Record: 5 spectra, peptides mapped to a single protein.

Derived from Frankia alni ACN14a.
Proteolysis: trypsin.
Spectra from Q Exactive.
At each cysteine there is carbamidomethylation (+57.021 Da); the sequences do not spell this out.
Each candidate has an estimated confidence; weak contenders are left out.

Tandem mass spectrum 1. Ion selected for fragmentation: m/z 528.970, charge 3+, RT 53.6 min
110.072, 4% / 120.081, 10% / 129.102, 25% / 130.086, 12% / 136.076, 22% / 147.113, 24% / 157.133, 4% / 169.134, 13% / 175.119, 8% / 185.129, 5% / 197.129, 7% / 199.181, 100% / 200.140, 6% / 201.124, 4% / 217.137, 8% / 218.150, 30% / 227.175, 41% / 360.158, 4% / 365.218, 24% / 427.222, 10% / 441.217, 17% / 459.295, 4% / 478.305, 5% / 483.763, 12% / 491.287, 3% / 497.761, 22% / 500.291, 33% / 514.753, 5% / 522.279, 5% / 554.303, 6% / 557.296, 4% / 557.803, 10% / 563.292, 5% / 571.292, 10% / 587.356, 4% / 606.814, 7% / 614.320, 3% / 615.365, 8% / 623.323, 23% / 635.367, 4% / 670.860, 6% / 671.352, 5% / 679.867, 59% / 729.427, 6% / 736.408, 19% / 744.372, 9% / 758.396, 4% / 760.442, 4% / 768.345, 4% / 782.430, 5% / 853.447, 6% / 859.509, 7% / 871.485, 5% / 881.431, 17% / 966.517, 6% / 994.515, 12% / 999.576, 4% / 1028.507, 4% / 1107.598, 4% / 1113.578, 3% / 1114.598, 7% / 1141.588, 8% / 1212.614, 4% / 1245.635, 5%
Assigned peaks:
ion	m/z
y1 +K	147.11
y2 +A	218.15
y3 +F	365.22
y4 +L	478.31
y5 +H	615.37
y8 +LRD	999.58
y8 2+	500.29
y9 +D	1114.60
y9 2+	557.80
y10 +M	1245.64
y10 2+	623.32
y11 2+ +I	679.87
y12 2+ +L	736.41
b2 +LL	227.18
b9	1107.60
b9 2+	554.30
y1-H2O	129.10
y1-NH3	130.09
y2-H2O	200.14
y2-NH3	201.12
y8-H2O 2+	491.29
y10-H2O 2+	614.32
y11-H2O 2+	670.86
y11-NH3 2+	671.35
a2	199.18
int IMD	360.16
int LRDH	522.28
imm(H)	110.07
imm(F)	120.08
Leading candidate: LLIMDLRDHLFAK (99%)

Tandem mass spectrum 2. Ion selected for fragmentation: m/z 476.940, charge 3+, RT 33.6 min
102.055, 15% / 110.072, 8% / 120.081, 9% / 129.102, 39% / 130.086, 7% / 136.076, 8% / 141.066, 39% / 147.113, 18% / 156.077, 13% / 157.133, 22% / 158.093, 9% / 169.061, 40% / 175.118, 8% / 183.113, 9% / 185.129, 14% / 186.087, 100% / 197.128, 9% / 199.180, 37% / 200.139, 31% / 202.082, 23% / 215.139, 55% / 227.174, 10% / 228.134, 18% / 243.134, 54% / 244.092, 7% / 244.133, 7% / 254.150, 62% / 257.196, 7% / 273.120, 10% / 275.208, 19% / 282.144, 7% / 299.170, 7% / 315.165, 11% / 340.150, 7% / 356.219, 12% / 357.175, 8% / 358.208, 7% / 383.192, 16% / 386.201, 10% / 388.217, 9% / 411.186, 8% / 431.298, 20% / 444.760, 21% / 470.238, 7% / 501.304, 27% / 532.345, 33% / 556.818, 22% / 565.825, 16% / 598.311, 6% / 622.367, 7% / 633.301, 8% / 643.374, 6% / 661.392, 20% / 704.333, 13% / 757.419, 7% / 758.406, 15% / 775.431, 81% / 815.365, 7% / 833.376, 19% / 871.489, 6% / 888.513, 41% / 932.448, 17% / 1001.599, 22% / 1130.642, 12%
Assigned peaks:
ion	m/z
y1 +K	147.11
y2 +K	275.21
y4 +GV	431.30
y5 +T	532.35
y6 +E	661.39
y7 +N	775.43
y7 2+	388.22
y8 +L	888.51
y8 2+	444.76
y9 +L	1001.60
y9 2+	501.30
y10 +E	1130.64
y10 2+	565.83
y11 2+ +I	622.37
b2 +AN	186.09
b3 +I	299.17
y1-H2O	129.10
y1-NH3	130.09
y2-H2O	257.20
y6-H2O	643.37
y7-H2O	757.42
y7-NH3	758.41
y8-NH3	871.49
y10-H2O 2+	556.82
b2-NH3	169.06
b3-NH3	282.14
b4-NH3	411.19
a2	158.09
int LL-CO	199.18
int NI-CO	200.14
int IE-CO	215.14
int LL	227.17
int NI	228.13
int IE	243.13
int NE	244.09
int IEL	356.22
int NIE	357.18
imm(E)	102.06
Leading candidate: ANIELLNETGVKK (99%)
Likely also present: IASNIVEAYDKAH (3+, m/z 477.58): y1 156.08, b2 185.13, b4 386.20, y4 470.24, y5 633.30, y6 704.33, y7 833.38, y8 932.45

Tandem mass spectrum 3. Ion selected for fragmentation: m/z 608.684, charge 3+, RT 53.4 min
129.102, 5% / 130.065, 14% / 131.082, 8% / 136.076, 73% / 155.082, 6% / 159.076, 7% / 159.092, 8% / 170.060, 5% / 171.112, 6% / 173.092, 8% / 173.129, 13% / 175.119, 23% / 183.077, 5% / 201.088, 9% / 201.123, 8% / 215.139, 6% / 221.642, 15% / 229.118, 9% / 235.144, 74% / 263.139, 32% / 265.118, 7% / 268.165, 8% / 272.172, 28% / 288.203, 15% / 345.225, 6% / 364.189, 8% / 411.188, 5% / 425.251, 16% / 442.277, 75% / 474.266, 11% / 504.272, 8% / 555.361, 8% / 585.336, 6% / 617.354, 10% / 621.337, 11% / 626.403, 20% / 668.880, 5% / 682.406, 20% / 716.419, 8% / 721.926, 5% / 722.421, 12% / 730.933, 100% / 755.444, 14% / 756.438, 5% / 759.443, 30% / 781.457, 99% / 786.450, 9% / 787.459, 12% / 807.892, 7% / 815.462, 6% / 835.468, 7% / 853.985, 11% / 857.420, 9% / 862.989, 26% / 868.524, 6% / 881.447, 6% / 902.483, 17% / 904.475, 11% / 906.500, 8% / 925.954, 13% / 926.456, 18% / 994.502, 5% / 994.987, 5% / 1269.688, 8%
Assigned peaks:
ion	m/z
y1 +R	175.12
y2 +I	288.20
y3 +G	345.23
y4 +P	442.28
y4 2+	221.64
y5 +I	555.36
y6 +A	626.40
y7 +E	755.44
y8 +L	868.52
y12 2+	682.41
y13 2+ +P	730.93
y14 2+ +T	781.46
y15 2+ +Y	862.99
b2 +VY	263.14
b3 +T	364.19
b11	1269.69
y4-NH3	425.25
y13-H2O 2+	721.93
y13-NH3 2+	722.42
y15-H2O 2+	853.99
a2	235.14
int PG	155.08
int GI	171.11
int EA-CO	173.09
int EA-H2O	183.08
int EA	201.09
int YT	265.12
int IPG	268.17
imm(Y)	136.08
Leading candidate: VYTPPREILEAIPGIR (99%)

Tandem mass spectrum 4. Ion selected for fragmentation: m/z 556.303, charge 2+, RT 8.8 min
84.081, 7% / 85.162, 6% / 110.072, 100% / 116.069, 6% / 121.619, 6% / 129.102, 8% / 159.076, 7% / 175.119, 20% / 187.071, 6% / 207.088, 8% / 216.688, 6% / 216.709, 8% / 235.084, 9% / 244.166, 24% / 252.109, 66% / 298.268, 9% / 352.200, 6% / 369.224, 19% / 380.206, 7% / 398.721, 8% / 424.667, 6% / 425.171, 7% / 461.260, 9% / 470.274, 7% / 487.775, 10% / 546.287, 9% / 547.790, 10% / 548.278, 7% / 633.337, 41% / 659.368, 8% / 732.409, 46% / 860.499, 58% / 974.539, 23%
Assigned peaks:
ion	m/z
y1 +R	175.12
y3 +PP	369.22
y4 +T	470.27
y5 +Y	633.34
y6 +V	732.41
y7 +K	860.50
y8 +N	974.54
y8 2+	487.78
b2 +HN	252.11
b3 +K	380.21
y3-NH3	352.20
b2-NH3	235.08
b4-H2O	461.26
parent-NH3 2+	547.79
imm(K-NH3)	84.08
imm(H)	110.07
Leading candidate: HNKVYTPPR (99%)

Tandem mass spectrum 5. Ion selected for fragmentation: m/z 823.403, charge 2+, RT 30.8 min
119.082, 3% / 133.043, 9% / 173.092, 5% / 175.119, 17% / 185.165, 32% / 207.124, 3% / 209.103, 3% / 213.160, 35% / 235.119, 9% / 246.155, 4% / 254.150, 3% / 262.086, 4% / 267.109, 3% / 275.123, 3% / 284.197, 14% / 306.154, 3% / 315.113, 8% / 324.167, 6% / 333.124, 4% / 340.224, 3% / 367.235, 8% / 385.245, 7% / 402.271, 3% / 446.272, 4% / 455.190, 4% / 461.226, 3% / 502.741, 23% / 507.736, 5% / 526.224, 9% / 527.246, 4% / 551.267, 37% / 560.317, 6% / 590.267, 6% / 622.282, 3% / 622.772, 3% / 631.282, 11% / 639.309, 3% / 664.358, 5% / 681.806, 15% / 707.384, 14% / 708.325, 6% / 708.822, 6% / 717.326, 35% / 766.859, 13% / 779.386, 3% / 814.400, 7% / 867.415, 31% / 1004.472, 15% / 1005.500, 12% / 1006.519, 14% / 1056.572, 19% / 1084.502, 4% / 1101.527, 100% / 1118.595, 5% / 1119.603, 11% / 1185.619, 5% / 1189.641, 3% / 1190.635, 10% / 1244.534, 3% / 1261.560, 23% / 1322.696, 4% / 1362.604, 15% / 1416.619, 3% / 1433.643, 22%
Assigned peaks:
ion	m/z
y1 +R	175.12
y2 +A	246.16
y4 +SL	446.27
y5 +N	560.32
y6 +F	707.38
y7 +C	867.42
y8 +H	1004.47
y8 2+	502.74
y9 +P	1101.53
y9 2+	551.27
y10 +C	1261.56
y10 2+	631.28
y11 +T	1362.60
y11 2+	681.81
y12 +A	1433.64
y12 2+	717.33
y13 2+ +V	766.86
b2 +IV	213.16
b3 +A	284.20
b4 +T	385.25
b7 +CPH	779.39
y9-NH3	1084.50
y10-NH3	1244.53
y10-H2O 2+	622.28
y10-NH3 2+	622.77
y12-NH3	1416.62
y12-H2O 2+	708.33
b4-H2O	367.24
a2	185.17
parent-H2O 2+	814.40
int AT	173.09
int PH-CO	207.12
int PH	235.12
int TC	262.09
int ATC-H2O	315.11
int ATC	333.12
imm(C(cam))	133.04
y12-H2O 2+ isotope	708.82
Leading candidate: IVATCPHCFNSLAR (99%)
Likely also present: SVHHEPGSLADIVER (2+, m/z 823.42): b3 324.17, b4 461.23, b5 590.27, y10 1056.57, y11 1185.62

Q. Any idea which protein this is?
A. 4Fe-4S ferredoxin-type domain-containing protein (FRAAL6636, Q0RBC7).

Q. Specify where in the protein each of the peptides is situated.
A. LLIMDLRDHLFAK (310-322), ANIELLNETGVKK (539-551), IVATCPHCFNSLAR (552-565), HNKVYTPPR (613-621), VYTPPREILEAIPGIR (616-631).

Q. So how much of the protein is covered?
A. That is 59 of 733 residues, so 8%.